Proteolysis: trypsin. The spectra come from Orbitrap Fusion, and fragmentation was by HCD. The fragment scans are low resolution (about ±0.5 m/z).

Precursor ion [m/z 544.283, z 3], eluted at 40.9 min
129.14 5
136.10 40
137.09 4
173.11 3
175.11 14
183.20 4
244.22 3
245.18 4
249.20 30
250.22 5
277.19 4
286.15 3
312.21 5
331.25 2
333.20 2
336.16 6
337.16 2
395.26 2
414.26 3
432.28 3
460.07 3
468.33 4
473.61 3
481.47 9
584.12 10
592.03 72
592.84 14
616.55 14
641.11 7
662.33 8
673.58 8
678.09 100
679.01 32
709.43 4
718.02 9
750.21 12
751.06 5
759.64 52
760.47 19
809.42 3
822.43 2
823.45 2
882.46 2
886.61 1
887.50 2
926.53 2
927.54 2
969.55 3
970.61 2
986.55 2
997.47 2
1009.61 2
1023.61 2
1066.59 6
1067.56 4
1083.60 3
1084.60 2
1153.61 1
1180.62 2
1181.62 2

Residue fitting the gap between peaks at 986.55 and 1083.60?
Delta = 97.05; match: proline (P) (residue mass 97.05).

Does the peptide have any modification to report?
Nope.

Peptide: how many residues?
Residue count: 13.

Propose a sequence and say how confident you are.
LYGDVPFIEERHR [confident, 99%]

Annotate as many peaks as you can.
  136.10 imm. Y
  175.11 y1
  249.20 a2
  277.19 b2
  312.21 y2
  468.33 y3
  592.03 y9++
  678.09 y11++
  709.43 y5-NH3
  759.64 y12++
  822.43 y6-NH3
  969.55 y7-NH3
  970.61 y7-NH3 isotope
  986.55 y7
  1066.59 y8-NH3
  1067.56 y8-NH3 isotope
  1083.60 y8
  1084.60 y8 isotope